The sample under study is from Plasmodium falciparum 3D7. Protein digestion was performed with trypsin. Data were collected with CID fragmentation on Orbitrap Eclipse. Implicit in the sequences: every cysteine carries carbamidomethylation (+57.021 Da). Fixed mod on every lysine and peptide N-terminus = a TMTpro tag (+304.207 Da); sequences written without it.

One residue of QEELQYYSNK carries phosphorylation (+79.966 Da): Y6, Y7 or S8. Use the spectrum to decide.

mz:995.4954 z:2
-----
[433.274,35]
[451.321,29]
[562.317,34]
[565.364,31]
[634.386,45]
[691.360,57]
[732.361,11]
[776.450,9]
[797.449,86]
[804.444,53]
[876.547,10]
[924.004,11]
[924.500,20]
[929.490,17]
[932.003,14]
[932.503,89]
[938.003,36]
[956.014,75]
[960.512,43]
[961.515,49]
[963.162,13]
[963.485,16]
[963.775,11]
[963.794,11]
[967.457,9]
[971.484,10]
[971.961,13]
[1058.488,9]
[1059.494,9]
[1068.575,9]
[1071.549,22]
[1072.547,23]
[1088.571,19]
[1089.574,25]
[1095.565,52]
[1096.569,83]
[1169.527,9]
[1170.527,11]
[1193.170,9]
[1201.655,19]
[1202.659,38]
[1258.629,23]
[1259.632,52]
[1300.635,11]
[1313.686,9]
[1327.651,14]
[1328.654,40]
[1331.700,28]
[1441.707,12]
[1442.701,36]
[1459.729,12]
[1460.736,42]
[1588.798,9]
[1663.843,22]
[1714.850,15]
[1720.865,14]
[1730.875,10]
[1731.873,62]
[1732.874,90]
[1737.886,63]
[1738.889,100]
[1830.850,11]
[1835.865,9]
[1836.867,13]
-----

The evidence from y3 at 732.361 and b7 at 1258.629 fits S8 and not Y7. Compatible with y3 at 732.361, b6 at 1095.565 and b7 at 1258.629: S8. Not compatible: Y6. With the modification at S8, the peptide reads QEELQYYS(ph)NK.

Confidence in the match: 0.99
Matched peaks:
- y1, 451.321
- y2, 565.364
- y3, 732.361
- y5, 1058.488
- b1, 433.274
- b2, 562.317
- b3, 691.360
- b4, 804.444
- b5, 932.503
- b6, 1095.565
- b7, 1258.629
- y3-H3PO4, 634.386
- y4-H3PO4, 797.449
- y5-H3PO4, 960.512
- y6-H3PO4, 1088.571
- y6-NH3, 1169.527
- y7-H3PO4, 1201.655
- y9-H3PO4, 1459.729
- b8-H3PO4, 1327.651
- b9-H3PO4, 1441.707
- a4, 776.450
- y5-H3PO4 13C, 961.515
- y5 13C, 1059.494
- y6-H3PO4 13C, 1089.574
- y6-NH3 13C, 1170.527